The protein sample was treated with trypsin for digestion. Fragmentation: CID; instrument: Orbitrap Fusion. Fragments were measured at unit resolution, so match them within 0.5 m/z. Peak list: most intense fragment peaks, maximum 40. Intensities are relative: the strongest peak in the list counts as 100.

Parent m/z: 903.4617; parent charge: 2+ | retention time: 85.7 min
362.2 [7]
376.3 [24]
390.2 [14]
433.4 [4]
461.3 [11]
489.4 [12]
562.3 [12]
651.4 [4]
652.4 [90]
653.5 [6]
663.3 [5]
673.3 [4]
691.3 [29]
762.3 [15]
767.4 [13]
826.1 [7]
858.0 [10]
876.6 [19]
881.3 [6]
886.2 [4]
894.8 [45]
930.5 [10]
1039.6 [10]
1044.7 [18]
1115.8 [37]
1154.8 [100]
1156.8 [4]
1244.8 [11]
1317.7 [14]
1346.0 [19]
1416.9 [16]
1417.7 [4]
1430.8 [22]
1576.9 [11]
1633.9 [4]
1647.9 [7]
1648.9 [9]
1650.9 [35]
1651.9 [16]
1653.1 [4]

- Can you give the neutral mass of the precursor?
  (m/z − 1.00728) × 2 = 1804.909 Da.

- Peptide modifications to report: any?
  Yes. What should be reported: a TMT 6/10/11-plex tag on the N-terminus, carbamidomethylation on C1 and a TMT 6/10/11-plex tag on K11.

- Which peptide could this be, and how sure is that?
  {"(+229.16)-C(+57.02)ATEANYDYLK(+229.16)": 0.99}

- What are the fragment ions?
  362.2: a1 | 376.3: y1 | 390.2: b1 | 433.4: a2 | 461.3: b2 | 489.4: y2 | 562.3: b3 | 652.4: y3 | 653.5: y3 13C | 663.3: a4 | 691.3: b4 | 762.3: b5 | 767.4: y4 | 876.6: b6 | 894.8: parent-H2O^2+ | 930.5: y5 | 1039.6: b7 | 1044.7: y6 | 1115.8: y7 | 1154.8: b8 | 1244.8: y8 | 1317.7: b9 | 1346.0: y9 | 1416.9: y10 | 1417.7: y10 13C | 1430.8: b10

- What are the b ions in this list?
  b1, b2, b3, b4, b5, b6, b7, b8, b9 and b10.